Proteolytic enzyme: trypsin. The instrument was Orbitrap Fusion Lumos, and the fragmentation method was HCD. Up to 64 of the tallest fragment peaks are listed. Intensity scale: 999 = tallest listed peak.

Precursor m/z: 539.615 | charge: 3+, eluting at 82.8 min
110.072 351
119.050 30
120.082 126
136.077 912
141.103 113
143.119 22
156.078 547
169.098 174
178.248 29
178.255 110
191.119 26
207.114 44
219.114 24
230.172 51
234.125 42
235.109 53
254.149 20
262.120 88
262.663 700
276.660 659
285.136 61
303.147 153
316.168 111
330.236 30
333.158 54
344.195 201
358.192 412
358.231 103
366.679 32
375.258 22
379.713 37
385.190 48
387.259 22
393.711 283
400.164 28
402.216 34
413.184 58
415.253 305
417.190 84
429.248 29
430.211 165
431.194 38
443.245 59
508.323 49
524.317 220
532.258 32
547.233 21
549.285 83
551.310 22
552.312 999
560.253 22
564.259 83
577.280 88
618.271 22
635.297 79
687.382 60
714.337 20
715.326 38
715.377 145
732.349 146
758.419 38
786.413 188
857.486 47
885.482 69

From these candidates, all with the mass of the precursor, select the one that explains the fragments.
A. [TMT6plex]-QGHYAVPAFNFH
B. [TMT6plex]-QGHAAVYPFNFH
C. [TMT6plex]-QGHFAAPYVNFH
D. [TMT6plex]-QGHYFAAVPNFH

Option A. A count of matched b and y ions gives 17 for A, 8 for B, 7 for C and 9 for D.

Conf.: 0.99
Fragment matches:
110.072  imm(H)
120.082  imm(F)
136.077  imm(Y)
141.103  PA-CO internal
156.078  y1
169.098  PA internal
191.119  AF-CO internal
207.114  YA-CO internal
219.114  AF internal
230.172  whole tag
234.125  FN-CO internal
235.109  YA internal
262.120  FN internal
276.660  b3^2
285.136  y2-H2O
303.147  y2
316.168  PAF internal
330.236  a1
333.158  AFN internal
358.192  b4^2
358.231  b1
366.679  y6^2
387.259  a2
393.711  b5^2
400.164  y3-NH3
415.253  b2
417.190  y3
430.211  PAFN internal
443.245  b6^2
524.317  a3
547.233  y4-NH3
552.312  b3
564.259  y4
577.280  PAFNF internal
618.271  y5-NH3
635.297  y5
687.382  a4
715.326  y6-NH3
715.377  b4
732.349  y6
758.419  a5
786.413  b5
857.486  a6
885.482  b6